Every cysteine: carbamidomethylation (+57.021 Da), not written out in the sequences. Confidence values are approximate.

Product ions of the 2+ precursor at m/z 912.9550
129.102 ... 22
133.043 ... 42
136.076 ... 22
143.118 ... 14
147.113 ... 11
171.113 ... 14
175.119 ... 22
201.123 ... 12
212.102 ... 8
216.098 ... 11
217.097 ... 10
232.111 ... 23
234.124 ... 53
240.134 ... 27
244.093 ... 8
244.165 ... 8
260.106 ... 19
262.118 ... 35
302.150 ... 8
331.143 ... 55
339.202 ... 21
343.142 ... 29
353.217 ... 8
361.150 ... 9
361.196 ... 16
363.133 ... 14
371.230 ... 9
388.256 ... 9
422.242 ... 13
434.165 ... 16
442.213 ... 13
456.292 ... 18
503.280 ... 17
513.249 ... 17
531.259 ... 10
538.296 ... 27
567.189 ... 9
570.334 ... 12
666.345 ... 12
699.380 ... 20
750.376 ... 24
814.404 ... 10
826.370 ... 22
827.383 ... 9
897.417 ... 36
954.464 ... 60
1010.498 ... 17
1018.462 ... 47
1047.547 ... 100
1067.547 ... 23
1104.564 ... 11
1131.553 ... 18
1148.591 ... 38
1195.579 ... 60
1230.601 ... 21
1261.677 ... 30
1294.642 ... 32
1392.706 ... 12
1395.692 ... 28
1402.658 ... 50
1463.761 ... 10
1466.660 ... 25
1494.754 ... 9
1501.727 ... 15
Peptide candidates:
1. AVCVTVGQLACYDQIK	99%
Monoisotopic mass: 1823.8910 Da
Precursor mass error: +2.4 ppm
Bonds covered: 12 of 15
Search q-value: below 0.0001
Neutral mass: 1823.895 Da
Fragment assignments: 147.11: y1; 388.26: y3; 503.28: y4; 666.35: y5; 826.37: y6; 897.42: y7; 1010.50: y8; 1195.58: y10; 1294.64: y11; 1395.69: y12; 1494.75: y13; 171.11: b2; 331.14: b3; 531.26: b5; 129.10: y1-H2O; 371.23: y3-NH3; 513.25: b5-H2O; 143.12: a2; 567.19: int. CYDQ; 133.04: Imm-C(cam); 136.08: Imm-Y
Likely co-fragmented peptide: TNM[Oxidation]AMLTPSIPDYTVR (2+), giving 175.12: y1; 216.10: b2; 363.13: b3; 538.30: y4; 750.38: y6; 1047.55: y9; 1148.59: y10; 1261.68: y11; 1463.76: y13

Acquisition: This sample is of Dreissena polymorpha origin. The sample was digested using trypsin. Acquisition instrument: Q Exactive.